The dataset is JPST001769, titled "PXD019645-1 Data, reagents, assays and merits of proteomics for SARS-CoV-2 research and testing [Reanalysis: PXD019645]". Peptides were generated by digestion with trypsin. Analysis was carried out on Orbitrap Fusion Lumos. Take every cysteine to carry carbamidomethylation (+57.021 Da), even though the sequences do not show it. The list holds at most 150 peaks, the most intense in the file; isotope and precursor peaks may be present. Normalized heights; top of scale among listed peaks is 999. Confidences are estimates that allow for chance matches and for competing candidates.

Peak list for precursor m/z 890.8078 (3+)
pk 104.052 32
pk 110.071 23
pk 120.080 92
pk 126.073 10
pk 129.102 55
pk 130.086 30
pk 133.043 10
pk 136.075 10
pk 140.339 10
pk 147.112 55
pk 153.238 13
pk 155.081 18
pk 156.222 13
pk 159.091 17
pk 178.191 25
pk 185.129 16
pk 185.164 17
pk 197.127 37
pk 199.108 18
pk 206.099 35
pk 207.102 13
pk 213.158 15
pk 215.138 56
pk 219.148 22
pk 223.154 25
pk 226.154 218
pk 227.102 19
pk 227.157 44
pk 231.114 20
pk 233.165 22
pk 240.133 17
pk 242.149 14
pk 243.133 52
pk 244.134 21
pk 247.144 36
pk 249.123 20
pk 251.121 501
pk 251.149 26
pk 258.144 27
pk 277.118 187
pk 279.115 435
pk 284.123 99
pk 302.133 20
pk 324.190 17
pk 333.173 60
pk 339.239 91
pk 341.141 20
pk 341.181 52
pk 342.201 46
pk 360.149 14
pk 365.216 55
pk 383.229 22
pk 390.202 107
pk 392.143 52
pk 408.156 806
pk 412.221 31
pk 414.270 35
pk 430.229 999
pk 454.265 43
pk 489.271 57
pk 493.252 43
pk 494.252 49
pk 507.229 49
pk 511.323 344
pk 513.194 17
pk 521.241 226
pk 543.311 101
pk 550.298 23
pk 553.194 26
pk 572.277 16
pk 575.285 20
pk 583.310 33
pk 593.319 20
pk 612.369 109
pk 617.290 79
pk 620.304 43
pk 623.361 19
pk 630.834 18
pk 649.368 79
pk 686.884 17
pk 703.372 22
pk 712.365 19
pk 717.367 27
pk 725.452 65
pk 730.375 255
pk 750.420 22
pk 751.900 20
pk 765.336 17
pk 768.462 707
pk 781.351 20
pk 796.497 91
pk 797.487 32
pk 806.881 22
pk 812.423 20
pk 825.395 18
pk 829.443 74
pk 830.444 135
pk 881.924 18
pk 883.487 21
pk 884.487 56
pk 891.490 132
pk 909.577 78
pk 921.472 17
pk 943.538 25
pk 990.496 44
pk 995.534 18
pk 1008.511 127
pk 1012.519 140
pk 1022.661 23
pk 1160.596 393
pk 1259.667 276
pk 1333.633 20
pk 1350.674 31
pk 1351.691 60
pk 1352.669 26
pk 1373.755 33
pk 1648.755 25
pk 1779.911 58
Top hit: HIELGVTGGGSPENGDGALLAITPPAVK (prob. 90%)
PTMs: none; Formula: C117H192N32O39; Bond coverage: 15 of 27; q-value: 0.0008; Precursor neutral mass: 2669.402 Da
What each peak is:
y1: 147.11
y4: 414.27
y5: 511.32
y6: 612.37
y7: 725.45
y8: 796.50
y9: 909.58
y10: 1022.66
b2: 251.15
b4^2: 247.14
b5: 550.30
b6: 649.37
b7: 750.42
b10: 921.47
b11: 1008.51
b18: 1648.76
y1-H2O: 129.10
y1-NH3: 130.09
b11-H2O: 990.50
a2: 223.15
immonium H: 110.07